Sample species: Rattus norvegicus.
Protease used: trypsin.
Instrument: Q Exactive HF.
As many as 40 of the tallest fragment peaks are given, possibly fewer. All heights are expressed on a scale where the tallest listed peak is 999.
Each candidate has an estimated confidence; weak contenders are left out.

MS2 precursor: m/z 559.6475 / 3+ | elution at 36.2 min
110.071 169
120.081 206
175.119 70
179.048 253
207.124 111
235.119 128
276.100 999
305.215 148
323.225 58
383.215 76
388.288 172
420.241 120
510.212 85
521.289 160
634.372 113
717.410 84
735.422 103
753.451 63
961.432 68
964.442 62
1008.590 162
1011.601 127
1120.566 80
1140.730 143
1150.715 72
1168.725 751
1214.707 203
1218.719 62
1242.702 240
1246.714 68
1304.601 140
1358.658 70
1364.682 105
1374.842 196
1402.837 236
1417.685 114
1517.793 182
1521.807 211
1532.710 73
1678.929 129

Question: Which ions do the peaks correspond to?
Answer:
immonium H 110.071
y1 179.048
y2 276.100
cleaved tag 305.215
b1 420.241
y4 510.212
b2 521.289
b3 634.372
b4-H2O 717.410
b4 735.422

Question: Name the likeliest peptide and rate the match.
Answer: [+304.2071]-DTLTK[+304.2071]PHPC[+57.0215], probability 0.99

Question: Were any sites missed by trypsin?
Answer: No, none.

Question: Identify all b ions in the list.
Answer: b1, b2, b3 and b4.

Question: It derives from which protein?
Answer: Copine-6 (Cpne6, A6KH05), residues 35 to 43.

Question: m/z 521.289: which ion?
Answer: m/z 521.289 is identified as b2, representing the first 2 residues (DT), charge 1+.